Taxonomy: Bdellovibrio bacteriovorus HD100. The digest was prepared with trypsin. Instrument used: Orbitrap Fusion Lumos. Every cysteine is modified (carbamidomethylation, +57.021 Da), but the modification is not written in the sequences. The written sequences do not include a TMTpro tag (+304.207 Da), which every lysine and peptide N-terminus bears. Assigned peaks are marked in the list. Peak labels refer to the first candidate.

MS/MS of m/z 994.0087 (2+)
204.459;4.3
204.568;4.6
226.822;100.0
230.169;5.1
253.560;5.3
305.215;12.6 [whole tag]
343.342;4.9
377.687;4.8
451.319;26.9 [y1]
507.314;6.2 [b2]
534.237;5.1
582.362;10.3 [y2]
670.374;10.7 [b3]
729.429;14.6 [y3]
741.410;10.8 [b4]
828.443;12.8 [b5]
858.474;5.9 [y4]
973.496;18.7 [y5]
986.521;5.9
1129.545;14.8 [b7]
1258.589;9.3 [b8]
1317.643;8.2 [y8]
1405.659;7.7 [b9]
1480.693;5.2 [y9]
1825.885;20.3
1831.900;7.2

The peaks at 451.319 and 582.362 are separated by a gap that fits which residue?
They sit 131.043 apart, and that matches methionine (M) (residue mass 131.040).

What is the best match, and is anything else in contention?
1. TTYASWDEFMK 99%

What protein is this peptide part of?
RNA methyltransferase, TrmH family, group 1 (Bd3538, Q6MHK3), residues 63 to 73.

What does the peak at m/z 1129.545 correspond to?
m/z 1129.545 is assigned as b7, that is, the first 7 residues (TTYASWD), charge 1+.

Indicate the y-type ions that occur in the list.
y1, y2, y3, y4, y5, y8 and y9.

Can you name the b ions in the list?
b2, b3, b4, b5, b7, b8 and b9.